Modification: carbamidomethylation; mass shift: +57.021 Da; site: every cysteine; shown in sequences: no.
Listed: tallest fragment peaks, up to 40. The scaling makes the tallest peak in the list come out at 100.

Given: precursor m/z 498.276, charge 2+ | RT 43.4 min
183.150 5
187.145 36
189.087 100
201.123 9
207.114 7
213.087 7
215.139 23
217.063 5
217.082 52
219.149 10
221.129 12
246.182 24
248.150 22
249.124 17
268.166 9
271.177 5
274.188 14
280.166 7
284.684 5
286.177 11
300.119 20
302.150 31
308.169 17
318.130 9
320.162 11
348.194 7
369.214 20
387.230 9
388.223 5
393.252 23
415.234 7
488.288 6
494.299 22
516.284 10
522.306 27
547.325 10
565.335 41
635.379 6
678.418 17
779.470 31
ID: SETLATFVK (secure)
Molecular formula: C45H74N10O15
Monoisotopic mass: 994.5335 Da
Bond coverage: 6 of 8
Protein: Inactive rhomboid protein 2 (RHBDF2, Q6PJF5)
Protein's organism: Homo sapiens
Termini: one end was not made by the enzyme
Interpreted peaks: [(189.087, "a(2)"), (217.082, "b(2)"), (565.335, "y(5)"), (187.145, "int TL-CO"), (779.470, "y(7)"), (302.150, "int ATF-H2O"), (246.182, "y(2)"), (215.139, "int TL"), (393.252, "y(3)"), (494.299, "y(4)"), (300.119, "b(3)-H2O"), (678.418, "y(6)"), (249.124, "int TF"), (221.129, "int TF-CO"), (286.177, "int TLA"), (320.162, "int ATF"), (547.325, "y(5)-H2O"), (268.166, "int TLA-H2O"), (318.130, "b(3)"), (348.194, "int TFV")]

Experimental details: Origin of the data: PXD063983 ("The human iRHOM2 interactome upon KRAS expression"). Biological source: Homo sapiens. Experimental condition: material: cells (anti-HA immunoprecipitate); genotype: HA-iRhom2 wild type; treatment: KRAS G12V expression; medium: DMEM high glucose with 10% FBS; extract: anti-HA pull-down, on-bead tryptic digest. Digestion: trypsin. How were the spectra acquired? On Q Exactive, using HCD.